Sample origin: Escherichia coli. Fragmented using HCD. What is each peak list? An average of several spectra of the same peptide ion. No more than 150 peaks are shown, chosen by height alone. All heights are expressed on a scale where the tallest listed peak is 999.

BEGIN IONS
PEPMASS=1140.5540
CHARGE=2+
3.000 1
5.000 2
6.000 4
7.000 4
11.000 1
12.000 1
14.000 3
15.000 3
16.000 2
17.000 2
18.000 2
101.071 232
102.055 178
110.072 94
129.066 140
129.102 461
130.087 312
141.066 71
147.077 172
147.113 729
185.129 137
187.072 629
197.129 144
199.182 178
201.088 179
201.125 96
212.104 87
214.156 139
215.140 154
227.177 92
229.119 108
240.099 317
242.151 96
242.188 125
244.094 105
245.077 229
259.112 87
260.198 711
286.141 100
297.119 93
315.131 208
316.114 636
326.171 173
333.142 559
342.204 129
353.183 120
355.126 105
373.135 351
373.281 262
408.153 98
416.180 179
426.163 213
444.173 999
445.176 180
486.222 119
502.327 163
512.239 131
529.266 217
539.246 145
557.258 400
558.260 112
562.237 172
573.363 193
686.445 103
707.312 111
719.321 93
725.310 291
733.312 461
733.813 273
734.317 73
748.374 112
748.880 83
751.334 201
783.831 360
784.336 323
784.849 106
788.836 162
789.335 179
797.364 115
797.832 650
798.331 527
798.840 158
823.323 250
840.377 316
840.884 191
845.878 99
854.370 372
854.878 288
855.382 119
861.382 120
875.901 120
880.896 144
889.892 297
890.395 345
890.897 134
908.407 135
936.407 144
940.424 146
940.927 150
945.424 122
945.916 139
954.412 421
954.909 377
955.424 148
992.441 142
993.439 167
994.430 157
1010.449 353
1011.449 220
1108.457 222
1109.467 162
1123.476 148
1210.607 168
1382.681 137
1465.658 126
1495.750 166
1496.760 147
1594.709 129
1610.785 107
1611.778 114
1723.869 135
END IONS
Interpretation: ADEQILDIGDASAQELAEILK with a potassium ion in place of a proton (+37.956 Da); the site is not settled, 99%
Protein's organism: Escherichia coli
What each peak is: 101.071 = immonium Q | 102.055 = immonium E | 129.102 = y1-H2O | 130.087 = y1-NH3 | 147.113 = y1 | 187.072 = b2 | 242.188 = y2-H2O | 244.094 = int GDA | 260.198 = y2 | 286.141 = int IGD | 316.114 = b3 | 355.126 = int DEQ-H2O | 373.135 = int DEQ | 373.281 = y3 | 416.180 = a4 | 426.163 = b4-H2O | 444.173 = b4 | 445.176 = b4 isotope | 486.222 = int DEQI | 502.327 = y4 | 529.266 = a5 | 539.246 = b5-H2O | 557.258 = b5 | 558.260 = b5 isotope | 573.363 = y5 | 686.445 = y6 | 823.323 = b7 | 908.407 = a8 | 936.407 = b8 | 993.439 = b9 | 994.430 = b9 isotope | 1108.457 = b10 | 1109.467 = b10 isotope | 1610.785 = y15 | 1611.778 = y15 isotope | 1723.869 = y16